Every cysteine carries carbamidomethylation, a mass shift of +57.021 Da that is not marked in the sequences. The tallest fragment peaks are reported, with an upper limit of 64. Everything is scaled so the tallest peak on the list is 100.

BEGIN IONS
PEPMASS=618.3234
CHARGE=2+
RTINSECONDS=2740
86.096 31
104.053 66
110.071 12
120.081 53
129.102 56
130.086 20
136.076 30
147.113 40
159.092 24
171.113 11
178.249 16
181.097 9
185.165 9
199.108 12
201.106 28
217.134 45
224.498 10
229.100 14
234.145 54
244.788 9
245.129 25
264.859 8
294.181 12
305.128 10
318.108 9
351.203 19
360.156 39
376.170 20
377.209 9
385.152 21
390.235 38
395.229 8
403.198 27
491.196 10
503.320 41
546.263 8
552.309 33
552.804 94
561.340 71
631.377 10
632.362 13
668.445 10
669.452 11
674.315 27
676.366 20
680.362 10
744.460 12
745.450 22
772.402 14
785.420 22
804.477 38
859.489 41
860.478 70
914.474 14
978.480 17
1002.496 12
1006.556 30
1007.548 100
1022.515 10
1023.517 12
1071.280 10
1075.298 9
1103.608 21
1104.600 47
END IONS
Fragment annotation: 147.113 (y1) | 234.145 (y2) | 390.235 (y4) | 503.320 (y5) | 632.362 (y6) | 745.450 (y7) | 860.478 (y8) | 1007.548 (y9) | 1104.600 (y10) | 552.804 (y10 2+) | 229.100 (b2) | 376.170 (b3) | 491.196 (b4) | 1002.496 (b9) | 129.102 (y1-H2O) | 130.086 (y1-NH3) | 201.106 (a2) | 171.113 (int(IG)) | 217.134 (int(PF-CO)) | 245.129 (int(PF)) | 360.156 (int(PFD)) | 86.096 (immonium L/I) | 104.053 (immonium M) | 120.081 (immonium F)
Call: MPFDLQ[+0.9840]IGVSK, probability 90%; alternatively MPFDLQIGVSK isolated at M+1, probability 5%
Molecular formula: C56H90N12O17S
Calculated monoisotopic mass: 1234.6268 Da
Precursor error: +4.4 ppm
Bond coverage: 9 of 10
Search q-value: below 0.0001
Measured neutral mass: 1234.632 Da
Residues the ladder does not order: G8-V9

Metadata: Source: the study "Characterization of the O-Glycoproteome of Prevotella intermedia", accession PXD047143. The analysed material came from Prevotella intermedia ATCC 25611 = DSM 20706. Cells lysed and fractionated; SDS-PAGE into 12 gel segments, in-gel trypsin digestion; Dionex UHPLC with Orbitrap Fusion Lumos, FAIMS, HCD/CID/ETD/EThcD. The sample: strain: ATCC 25611. Digestion of the proteins employed trypsin. Data were collected on Orbitrap Fusion Lumos.